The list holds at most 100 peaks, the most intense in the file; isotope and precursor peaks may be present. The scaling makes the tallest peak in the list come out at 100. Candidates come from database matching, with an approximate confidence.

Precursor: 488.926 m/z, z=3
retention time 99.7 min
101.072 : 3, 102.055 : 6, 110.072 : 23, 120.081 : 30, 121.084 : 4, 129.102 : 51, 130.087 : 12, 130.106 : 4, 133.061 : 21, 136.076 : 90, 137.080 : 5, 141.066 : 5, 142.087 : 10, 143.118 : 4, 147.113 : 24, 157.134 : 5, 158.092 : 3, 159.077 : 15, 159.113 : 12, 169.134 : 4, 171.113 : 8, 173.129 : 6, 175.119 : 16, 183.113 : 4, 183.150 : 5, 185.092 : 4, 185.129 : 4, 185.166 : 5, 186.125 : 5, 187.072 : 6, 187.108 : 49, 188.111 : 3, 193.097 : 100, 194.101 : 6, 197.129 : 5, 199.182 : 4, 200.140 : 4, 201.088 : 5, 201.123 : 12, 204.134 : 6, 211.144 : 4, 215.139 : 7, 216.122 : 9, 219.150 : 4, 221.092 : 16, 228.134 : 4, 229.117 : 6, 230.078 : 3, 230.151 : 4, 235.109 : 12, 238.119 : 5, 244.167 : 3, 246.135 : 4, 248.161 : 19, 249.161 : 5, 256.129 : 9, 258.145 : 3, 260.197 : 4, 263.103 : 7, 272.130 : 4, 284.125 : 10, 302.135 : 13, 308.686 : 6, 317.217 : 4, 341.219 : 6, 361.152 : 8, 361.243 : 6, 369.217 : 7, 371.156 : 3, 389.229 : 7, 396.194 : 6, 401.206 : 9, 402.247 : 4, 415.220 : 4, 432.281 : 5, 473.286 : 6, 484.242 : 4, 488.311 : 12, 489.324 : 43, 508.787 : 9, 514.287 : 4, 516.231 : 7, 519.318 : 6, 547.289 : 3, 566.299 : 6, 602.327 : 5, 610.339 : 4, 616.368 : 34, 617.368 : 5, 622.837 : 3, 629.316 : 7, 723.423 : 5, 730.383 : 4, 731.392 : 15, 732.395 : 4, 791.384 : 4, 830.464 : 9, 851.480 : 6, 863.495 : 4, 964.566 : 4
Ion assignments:
147.113: y1 +K
248.161: y2 +T
361.243: y3 +I
432.281: y4 +A
519.318: y5 +S
616.368: y6 +P
308.686: y6^2
731.392: y7 +D
830.464: y8 +V
508.787: y9^2 +K[Carboxymethyl]
566.299: y10^2 +D
622.837: y11^2 +L
221.092: b2 +GY
129.102: y1-H2O
130.087: y1-NH3
230.151: y2-H2O
193.097: a2
238.119: internal-PSA-H2O
256.129: internal-PSA
369.217: internal-PSAI
371.156: internal-DPSA
401.206: internal-DK[Carboxymethyl]V
415.220: internal-LDK[Carboxymethyl]
514.287: internal-LDK[Carboxymethyl]V
516.231: internal-DK[Carboxymethyl]VD
136.076: imm. Y
130.106: y1-H2O 13C
137.080: imm. Y 13C
194.101: a2 13C
249.161: y2 13C
617.368: y6 13C
732.395: y7 13C
ID: GYLDK[Carboxymethyl]VDPSAITK
Conf.: medium
Observed mass: 1463.756 Da

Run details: The study's record names Caenorhabditis elegans and Homo sapiens. The enzyme used for digestion was trypsin. Acquisition details: instrument Q Exactive HF, fragmentation HCD.